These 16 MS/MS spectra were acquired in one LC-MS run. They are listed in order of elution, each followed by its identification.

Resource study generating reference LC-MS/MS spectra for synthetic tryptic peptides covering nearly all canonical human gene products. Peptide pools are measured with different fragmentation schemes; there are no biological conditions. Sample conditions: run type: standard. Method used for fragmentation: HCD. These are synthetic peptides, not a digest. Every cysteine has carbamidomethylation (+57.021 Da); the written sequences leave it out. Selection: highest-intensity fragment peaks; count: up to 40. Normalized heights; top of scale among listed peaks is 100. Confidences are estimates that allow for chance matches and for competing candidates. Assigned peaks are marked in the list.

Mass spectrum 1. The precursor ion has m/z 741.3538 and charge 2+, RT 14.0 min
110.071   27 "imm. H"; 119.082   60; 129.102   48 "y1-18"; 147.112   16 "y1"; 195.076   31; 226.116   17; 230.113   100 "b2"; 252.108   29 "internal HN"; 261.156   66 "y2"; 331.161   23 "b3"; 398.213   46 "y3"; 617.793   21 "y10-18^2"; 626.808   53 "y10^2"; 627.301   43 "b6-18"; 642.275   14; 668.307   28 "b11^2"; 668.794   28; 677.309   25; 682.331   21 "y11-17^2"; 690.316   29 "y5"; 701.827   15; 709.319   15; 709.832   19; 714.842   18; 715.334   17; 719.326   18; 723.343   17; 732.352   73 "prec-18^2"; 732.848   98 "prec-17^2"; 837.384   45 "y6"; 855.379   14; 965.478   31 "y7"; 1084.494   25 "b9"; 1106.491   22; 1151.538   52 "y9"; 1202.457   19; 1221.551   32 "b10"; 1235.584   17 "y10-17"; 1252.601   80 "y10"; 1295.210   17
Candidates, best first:
* TQTGEKFYEHNK	99%
Monoisotopic mass: 1480.6947 Da

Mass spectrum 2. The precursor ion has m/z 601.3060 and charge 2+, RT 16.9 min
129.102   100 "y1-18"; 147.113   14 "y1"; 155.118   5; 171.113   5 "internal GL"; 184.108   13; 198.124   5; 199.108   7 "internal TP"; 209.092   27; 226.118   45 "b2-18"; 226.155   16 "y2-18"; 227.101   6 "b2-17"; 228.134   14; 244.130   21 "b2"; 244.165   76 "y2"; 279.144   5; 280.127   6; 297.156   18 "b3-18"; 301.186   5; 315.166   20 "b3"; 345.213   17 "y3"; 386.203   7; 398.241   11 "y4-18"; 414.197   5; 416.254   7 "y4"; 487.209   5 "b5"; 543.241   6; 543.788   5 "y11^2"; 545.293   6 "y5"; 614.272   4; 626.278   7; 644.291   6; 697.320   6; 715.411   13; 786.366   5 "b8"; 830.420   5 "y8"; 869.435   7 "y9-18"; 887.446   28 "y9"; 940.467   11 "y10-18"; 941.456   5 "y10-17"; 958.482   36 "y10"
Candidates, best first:
* DKAGDGLEATPK	99%
Monoisotopic mass: 1200.5986 Da

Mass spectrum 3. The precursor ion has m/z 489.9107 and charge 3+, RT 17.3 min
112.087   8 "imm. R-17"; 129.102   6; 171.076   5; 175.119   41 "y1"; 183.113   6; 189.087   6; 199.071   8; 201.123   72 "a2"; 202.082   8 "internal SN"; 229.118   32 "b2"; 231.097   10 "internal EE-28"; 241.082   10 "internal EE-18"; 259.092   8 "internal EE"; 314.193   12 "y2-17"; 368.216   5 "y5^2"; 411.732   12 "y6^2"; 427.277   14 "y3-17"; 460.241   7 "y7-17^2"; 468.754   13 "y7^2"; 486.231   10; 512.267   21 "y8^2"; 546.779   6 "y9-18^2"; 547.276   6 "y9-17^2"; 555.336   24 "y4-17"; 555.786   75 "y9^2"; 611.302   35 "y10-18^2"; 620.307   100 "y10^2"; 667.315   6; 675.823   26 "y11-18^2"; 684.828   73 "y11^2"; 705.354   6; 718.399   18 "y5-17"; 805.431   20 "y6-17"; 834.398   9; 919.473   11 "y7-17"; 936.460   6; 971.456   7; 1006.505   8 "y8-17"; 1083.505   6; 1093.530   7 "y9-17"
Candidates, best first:
* VEESSNSYQIRR	99%
Monoisotopic mass: 1466.7114 Da

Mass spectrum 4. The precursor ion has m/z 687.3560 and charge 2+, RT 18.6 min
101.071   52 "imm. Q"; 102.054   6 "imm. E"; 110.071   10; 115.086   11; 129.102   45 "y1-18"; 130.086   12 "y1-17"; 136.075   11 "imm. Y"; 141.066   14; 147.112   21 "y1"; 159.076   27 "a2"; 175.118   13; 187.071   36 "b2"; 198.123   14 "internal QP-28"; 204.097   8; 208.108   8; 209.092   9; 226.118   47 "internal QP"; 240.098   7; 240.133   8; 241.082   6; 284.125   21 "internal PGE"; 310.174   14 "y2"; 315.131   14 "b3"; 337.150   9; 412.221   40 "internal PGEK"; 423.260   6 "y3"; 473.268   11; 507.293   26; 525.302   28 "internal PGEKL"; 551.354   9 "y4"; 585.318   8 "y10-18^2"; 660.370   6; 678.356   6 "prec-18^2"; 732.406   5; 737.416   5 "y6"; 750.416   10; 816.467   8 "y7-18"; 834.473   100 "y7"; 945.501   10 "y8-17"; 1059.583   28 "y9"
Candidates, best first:
* GEQPQPGEKLYK	99%
Monoisotopic mass: 1372.6987 Da

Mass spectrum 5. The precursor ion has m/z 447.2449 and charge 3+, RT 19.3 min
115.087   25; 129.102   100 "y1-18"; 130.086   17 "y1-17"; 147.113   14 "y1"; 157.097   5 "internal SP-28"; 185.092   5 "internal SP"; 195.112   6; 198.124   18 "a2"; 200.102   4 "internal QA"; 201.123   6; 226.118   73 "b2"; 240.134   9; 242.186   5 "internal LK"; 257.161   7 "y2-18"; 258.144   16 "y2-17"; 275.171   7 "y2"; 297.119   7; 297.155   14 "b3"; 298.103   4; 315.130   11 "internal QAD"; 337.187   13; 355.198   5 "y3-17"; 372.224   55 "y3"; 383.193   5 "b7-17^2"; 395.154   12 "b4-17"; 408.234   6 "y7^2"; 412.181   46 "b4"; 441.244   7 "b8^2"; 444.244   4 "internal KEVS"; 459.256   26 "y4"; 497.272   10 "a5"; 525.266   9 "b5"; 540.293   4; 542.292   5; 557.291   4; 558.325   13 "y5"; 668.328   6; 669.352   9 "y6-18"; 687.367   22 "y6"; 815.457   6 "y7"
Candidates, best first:
* PQADLKEVSPQK	99%
Monoisotopic mass: 1338.7143 Da

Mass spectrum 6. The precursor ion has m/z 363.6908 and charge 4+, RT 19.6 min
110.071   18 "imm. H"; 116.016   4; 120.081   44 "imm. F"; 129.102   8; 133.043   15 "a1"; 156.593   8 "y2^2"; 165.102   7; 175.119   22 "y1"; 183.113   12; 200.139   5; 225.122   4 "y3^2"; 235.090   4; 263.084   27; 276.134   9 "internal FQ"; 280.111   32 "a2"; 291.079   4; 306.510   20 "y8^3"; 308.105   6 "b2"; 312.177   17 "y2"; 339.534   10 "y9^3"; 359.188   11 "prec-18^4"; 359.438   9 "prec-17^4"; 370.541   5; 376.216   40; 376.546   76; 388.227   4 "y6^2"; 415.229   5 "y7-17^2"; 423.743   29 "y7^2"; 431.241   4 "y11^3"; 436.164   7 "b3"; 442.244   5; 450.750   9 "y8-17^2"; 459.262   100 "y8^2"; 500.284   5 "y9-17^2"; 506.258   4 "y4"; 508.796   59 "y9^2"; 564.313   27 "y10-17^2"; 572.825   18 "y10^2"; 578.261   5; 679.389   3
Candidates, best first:
* CFQVAARLGHHR	99%
Monoisotopic mass: 1450.7364 Da

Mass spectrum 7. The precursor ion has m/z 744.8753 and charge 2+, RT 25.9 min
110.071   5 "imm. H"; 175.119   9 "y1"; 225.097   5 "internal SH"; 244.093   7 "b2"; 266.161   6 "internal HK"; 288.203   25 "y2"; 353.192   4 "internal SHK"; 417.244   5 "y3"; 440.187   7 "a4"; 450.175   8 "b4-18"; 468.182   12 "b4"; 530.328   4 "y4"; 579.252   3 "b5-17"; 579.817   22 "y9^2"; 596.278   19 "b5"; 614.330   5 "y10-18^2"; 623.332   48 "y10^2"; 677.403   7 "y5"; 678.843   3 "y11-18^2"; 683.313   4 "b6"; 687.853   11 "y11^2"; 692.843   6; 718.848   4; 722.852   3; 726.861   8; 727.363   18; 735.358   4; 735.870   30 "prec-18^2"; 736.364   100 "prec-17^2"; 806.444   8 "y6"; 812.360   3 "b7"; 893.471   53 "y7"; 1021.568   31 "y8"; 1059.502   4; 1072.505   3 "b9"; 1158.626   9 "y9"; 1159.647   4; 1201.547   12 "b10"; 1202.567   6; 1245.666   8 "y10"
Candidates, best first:
* NESHKSEFIELR	99%
Monoisotopic mass: 1487.7369 Da

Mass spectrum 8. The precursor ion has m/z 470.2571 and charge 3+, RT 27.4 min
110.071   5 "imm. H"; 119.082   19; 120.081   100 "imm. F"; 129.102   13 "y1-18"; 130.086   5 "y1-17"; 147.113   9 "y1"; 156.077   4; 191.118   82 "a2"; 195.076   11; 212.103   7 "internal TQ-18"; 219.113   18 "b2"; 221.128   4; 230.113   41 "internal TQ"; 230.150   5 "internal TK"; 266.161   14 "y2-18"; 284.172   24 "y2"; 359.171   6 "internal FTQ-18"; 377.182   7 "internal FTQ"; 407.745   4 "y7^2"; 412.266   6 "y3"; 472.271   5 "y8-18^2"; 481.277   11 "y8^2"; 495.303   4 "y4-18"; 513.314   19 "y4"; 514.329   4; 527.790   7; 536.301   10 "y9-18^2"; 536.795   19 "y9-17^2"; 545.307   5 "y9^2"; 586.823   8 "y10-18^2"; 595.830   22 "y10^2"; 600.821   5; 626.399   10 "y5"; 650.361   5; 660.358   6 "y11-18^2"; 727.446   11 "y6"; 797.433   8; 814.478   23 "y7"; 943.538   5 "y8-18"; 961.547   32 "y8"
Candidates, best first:
* AFTQFSTLTKHK	99%
Monoisotopic mass: 1407.7510 Da

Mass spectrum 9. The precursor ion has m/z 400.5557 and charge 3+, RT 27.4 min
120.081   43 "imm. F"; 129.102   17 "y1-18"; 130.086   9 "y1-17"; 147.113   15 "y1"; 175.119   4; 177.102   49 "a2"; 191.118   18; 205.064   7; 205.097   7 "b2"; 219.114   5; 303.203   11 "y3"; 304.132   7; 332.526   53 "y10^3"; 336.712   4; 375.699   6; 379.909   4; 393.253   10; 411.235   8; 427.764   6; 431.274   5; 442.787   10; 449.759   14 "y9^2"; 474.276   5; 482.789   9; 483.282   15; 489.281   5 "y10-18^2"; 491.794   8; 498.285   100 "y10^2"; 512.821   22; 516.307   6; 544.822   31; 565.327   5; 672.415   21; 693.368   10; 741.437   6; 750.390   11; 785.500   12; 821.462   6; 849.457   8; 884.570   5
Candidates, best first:
* GFPGRPGLDGVK	90%
Monoisotopic mass: 1198.6459 Da

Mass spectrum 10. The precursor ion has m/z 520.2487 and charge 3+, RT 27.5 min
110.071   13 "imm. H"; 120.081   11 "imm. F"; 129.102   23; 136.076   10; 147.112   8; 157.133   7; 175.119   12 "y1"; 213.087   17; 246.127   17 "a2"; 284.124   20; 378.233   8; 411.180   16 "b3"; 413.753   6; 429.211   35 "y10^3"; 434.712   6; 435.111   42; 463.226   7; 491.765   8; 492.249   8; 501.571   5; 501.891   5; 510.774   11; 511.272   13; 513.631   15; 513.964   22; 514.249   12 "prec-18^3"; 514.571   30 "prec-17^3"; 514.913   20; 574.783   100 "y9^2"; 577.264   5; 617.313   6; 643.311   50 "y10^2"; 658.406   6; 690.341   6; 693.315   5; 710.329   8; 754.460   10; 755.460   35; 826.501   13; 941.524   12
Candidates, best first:
* CLHPFRWGSQDR	90%
Monoisotopic mass: 1557.7259 Da

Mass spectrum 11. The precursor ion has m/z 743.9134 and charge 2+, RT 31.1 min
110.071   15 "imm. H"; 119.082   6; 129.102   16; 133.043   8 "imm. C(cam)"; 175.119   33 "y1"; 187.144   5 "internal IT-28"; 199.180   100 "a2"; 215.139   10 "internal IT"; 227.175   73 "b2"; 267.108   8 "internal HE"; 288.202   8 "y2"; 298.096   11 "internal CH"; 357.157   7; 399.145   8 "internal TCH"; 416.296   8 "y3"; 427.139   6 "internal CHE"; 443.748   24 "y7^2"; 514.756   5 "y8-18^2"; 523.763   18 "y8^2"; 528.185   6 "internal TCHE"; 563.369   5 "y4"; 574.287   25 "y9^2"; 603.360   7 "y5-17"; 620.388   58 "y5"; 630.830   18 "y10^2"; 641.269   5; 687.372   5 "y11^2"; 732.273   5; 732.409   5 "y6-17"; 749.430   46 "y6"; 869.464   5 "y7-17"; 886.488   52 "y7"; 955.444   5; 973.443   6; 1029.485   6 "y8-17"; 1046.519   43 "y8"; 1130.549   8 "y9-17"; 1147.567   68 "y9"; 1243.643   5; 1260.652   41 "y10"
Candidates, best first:
* LIITCHEGFKIR	99%
Monoisotopic mass: 1485.8126 Da

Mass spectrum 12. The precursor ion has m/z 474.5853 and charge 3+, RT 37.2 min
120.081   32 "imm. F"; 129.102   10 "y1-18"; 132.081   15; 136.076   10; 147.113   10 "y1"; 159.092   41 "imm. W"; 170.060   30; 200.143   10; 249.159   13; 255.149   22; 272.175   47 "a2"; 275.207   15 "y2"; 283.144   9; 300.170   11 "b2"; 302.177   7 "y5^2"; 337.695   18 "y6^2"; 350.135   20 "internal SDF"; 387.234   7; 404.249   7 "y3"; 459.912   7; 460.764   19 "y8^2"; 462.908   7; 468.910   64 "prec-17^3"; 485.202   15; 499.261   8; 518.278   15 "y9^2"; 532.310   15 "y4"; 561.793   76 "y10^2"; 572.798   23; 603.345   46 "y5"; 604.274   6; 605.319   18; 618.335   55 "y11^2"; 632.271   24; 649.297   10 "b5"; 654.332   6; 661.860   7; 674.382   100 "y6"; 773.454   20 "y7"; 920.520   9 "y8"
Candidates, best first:
* WLSDFVAAQEKK	99%
Monoisotopic mass: 1420.7351 Da

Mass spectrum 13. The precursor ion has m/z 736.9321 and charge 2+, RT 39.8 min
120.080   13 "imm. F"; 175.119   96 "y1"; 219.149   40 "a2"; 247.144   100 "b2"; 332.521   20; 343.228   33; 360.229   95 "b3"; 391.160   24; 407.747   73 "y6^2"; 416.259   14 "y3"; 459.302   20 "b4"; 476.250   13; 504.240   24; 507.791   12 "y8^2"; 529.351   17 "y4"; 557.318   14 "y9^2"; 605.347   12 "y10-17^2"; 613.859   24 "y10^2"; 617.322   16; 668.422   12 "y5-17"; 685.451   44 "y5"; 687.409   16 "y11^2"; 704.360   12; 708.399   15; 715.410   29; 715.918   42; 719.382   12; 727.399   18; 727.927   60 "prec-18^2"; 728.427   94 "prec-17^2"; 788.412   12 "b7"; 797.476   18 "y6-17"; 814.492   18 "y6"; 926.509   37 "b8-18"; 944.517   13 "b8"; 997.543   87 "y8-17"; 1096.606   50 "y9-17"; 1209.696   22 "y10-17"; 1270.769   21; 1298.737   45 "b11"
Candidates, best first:
* VFLVAEERIQLR	99%
Monoisotopic mass: 1471.8511 Da

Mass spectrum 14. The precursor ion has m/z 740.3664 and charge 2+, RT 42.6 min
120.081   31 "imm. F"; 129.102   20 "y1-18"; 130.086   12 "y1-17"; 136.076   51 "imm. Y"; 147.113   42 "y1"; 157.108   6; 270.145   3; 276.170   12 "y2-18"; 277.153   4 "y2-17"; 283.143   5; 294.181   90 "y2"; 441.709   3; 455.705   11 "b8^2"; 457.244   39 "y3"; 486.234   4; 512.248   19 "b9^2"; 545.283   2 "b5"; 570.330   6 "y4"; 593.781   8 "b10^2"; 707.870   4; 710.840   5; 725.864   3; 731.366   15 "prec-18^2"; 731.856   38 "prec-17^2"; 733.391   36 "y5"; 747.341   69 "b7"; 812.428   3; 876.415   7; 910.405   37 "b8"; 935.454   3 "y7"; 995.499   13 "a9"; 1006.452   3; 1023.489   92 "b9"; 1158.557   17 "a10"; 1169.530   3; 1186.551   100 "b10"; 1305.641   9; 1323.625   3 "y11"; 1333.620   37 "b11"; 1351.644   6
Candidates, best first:
* RGPSFSDYLYFK	99%
Monoisotopic mass: 1478.7194 Da

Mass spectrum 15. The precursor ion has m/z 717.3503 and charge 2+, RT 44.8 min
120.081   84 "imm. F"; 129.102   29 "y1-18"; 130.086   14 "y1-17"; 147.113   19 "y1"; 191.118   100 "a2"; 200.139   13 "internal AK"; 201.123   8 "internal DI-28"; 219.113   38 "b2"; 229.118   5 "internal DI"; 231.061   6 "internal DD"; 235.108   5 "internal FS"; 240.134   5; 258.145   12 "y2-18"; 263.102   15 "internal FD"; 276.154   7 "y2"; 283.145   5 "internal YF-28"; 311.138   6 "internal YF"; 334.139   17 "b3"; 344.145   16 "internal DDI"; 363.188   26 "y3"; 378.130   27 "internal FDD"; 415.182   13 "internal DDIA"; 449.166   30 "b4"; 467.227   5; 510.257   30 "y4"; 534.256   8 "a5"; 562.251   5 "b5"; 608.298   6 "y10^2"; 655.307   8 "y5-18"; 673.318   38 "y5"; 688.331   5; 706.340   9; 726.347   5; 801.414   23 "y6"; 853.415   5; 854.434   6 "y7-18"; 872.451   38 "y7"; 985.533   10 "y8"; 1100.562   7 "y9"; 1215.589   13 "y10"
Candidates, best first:
* AFDDIAKYFSEK	99%
Monoisotopic mass: 1432.6874 Da

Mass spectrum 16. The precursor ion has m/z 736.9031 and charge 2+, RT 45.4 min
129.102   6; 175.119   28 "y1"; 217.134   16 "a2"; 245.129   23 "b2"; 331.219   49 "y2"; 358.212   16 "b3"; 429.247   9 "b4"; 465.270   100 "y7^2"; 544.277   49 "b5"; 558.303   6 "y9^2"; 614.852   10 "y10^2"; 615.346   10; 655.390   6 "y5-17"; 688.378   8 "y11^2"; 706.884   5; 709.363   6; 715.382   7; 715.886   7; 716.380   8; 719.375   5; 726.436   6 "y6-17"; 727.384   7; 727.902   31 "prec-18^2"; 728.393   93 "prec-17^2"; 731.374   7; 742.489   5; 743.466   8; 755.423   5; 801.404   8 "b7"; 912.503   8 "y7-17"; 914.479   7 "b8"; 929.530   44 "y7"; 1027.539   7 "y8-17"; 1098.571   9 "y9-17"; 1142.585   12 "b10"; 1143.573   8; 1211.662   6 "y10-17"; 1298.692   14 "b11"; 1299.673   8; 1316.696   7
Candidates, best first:
* PFLADWALVERR	99%
Monoisotopic mass: 1471.7936 Da